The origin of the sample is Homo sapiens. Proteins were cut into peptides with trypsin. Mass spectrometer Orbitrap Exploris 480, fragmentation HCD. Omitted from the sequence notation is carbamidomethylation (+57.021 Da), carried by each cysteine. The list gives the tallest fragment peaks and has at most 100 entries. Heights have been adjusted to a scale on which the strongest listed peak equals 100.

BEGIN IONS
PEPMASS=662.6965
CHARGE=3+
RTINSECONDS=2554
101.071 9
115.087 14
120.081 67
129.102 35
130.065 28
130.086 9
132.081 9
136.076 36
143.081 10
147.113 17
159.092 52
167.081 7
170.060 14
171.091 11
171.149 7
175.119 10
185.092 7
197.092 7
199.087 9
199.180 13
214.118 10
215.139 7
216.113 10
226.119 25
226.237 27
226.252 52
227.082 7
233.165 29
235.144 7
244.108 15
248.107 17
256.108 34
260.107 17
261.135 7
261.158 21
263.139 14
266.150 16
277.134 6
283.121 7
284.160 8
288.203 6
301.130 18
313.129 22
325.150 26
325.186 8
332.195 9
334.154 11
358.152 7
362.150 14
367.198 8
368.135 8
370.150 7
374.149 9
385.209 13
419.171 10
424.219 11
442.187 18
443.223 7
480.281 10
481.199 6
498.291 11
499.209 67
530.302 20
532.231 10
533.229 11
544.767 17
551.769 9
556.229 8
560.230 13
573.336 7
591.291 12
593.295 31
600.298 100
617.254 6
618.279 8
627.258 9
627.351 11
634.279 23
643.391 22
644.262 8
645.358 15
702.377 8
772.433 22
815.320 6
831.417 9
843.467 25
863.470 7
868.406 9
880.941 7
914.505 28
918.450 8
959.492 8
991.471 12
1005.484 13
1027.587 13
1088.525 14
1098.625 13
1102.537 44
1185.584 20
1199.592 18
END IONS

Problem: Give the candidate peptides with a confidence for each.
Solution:
1. FLEQQNKALAAELNQLR | 99%

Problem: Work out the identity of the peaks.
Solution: 175.119: y1; 288.203: y2; 530.302: y4; 643.391: y5; 772.433: y6; 843.467: y7; 914.505: y8; 1027.587: y9; 1098.625: y10; 863.470: y15(2+); 261.158: b2; 959.492: b8; 233.165: a2; 101.071: immonium Q; 120.081: immonium F

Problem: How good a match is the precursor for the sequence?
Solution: A theoretical m/z of 662.6971 puts the error at -0.9 ppm.

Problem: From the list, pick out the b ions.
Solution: b2 and b8.

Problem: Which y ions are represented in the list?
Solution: y1, y2, y4, y5, y6, y7, y8, y9, y10 and y15.

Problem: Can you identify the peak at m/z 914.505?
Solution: Ion: y8. m/z: 914.505. Corresponds to the last 8 residues (AAELNQLR), charge 1+.